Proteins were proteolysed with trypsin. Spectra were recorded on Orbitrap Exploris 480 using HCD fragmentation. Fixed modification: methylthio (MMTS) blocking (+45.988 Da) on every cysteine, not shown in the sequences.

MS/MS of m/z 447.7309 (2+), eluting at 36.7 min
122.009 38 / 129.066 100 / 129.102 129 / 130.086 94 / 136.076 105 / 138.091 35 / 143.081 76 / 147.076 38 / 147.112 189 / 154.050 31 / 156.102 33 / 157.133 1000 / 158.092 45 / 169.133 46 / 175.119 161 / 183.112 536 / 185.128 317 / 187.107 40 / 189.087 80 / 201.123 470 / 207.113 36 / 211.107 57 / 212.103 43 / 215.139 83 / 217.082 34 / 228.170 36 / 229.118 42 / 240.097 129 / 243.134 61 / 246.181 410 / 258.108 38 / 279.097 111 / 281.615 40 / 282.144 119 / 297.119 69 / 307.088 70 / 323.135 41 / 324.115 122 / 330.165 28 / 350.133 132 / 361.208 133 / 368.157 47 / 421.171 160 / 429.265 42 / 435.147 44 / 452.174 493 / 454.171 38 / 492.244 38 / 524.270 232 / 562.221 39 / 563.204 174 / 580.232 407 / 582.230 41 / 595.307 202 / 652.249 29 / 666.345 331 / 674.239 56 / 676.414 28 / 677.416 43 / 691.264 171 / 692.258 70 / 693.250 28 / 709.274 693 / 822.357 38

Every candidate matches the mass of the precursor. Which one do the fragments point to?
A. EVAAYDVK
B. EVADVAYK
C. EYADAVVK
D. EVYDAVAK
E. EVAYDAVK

Answer: A
Matched ions (b and y): 7 for A, 4 for B, 2 for C, 3 for D and 5 for E.

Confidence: secure
Fragment matches: 129.102: y1-H2O+ | 130.086: y1-NH3+ | 136.076: imm Y | 147.112: y1+ | 201.123: a2+ | 211.107: b2-H2O+ | 228.170: y2-H2O+ | 229.118: b2+ | 246.181: y2+ | 282.144: b3-H2O+ | 350.133: int AYD | 361.208: y3+ | 421.171: int AAYD | 524.270: y4+ | 595.307: y5+ | 666.345: y6+
Apparently also in the isolation window: ALEQGACR/2 at m/z 447.20, with 175.119: y1+ | 185.128: b2+ | 324.115: y2+ | 452.174: y4+ | 580.232: y5+ | 709.274: y6+ | 822.357: y7+